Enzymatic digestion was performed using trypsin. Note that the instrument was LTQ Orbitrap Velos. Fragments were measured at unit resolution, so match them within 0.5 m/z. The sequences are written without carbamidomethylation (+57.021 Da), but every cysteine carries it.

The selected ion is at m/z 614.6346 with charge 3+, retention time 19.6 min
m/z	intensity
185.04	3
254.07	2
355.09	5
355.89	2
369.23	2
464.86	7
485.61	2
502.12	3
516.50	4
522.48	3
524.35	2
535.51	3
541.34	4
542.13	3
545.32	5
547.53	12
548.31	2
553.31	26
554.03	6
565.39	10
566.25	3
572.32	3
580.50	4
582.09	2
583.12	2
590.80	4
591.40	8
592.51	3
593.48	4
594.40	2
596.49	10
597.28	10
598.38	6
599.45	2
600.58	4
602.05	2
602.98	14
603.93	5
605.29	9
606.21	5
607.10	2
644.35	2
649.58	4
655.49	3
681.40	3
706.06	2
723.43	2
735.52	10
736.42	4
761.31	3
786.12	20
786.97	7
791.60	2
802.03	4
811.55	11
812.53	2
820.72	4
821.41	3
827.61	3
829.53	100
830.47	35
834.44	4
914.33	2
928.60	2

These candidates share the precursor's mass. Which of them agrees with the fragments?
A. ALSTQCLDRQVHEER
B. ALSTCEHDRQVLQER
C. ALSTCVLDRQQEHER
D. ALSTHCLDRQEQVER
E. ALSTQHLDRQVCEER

B fits best.

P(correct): 0.99
Assigned peaks: 829.53 -> y13(2+), 553.31 -> y13(3+), 786.12 -> y12(2+), 547.53 -> y13-H2O(3+), 735.52 -> y11(2+), 545.32 -> y4, 834.44 -> b14(2+), 655.49 -> y10(2+), 522.48 -> y8(2+), 185.04 -> b2, 914.33 -> b8, 928.60 -> y7